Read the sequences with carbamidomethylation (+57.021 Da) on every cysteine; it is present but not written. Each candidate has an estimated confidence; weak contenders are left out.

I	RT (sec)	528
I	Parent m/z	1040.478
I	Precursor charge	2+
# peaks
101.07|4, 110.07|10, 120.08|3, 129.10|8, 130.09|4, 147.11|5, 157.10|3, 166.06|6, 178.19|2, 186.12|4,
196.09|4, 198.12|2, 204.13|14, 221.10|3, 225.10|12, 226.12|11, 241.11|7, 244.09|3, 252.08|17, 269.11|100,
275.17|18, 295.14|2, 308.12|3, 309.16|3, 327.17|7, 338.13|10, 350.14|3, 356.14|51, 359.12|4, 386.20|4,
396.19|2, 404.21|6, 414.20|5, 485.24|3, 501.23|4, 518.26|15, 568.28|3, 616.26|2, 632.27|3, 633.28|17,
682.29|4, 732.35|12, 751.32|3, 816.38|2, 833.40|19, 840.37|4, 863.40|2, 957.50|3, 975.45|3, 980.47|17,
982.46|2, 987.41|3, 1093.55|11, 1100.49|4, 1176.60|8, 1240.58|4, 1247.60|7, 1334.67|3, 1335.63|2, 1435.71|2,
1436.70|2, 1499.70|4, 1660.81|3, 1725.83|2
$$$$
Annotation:
  147.11 y1
  204.13 y2
  275.17 y3
  404.21 y4
  518.26 y5
  633.28 y6
  732.35 y7
  833.40 y8
  980.47 y9
  1093.55 y10
  1240.58 y11
  1499.70 y14
  269.11 b2
  356.14 b3
  682.29 b6
  840.37 b8
  1100.49 b10
  129.10 y1-H2O
  130.09 y1-NH3
  186.12 y2-H2O
  386.20 y4-H2O
  501.23 y5-NH3
  616.26 y6-NH3
  1660.81 y16-CH4SO
  338.13 b3-H2O
  751.32 b7-H2O
  241.11 a2
  198.12 int(PQ-CO)
  225.10 int(HS)
  226.12 int(PQ)
  244.09 int(NE)
  309.16 int(PQT-H2O)
  327.17 int(PQT)
  359.12 int(DNE)
  414.20 int(SPQT)
  485.24 int(PQTSA)
  101.07 imm. Q
  110.07 imm. H
  120.08 imm. F
Proposed sequence: MHSPQTSAM(ox)LFTVDNEAGK [99%]
Molecular formula: C87H138N24O31S2
Calculated mass: 2078.9401 Da
Explained intensity: 82%
Bond coverage: 15 of 18

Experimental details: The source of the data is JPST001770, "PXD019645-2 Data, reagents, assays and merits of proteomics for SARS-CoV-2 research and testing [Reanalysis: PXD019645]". For digestion, trypsin was used. What were the spectra measured on? Orbitrap Fusion Lumos.